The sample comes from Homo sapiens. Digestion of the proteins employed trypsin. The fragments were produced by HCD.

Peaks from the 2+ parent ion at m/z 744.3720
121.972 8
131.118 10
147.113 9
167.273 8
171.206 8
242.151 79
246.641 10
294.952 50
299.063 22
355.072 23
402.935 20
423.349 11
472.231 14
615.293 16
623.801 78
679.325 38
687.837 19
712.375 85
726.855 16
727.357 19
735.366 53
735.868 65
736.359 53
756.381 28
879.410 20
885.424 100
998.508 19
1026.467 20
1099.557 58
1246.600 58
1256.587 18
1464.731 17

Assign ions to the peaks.
147.113 y1, 242.151 b2, 615.293 y10-17^2, 623.801 y10^2, 679.325 y11-17^2, 687.837 y11^2, 712.375 parent-64^2, 735.366 parent-18^2, 735.868 parent-17^2, 756.381 y6, 885.424 y7, 998.508 y8, 1099.557 y9, 1246.600 y10

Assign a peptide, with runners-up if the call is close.
LQM(ox)TIENMNHLK (near certain, 99%)

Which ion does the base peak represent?
The signal at m/z 885.424 is annotated y7: the last 7 residues (ENMNHLK), charge 1+.

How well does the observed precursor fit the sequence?
The error is +1.5 ppm, given a calculated m/z of 744.3709.

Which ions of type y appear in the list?
y1, y6, y7, y8, y9, y10 and y11.

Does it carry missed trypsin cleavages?
None.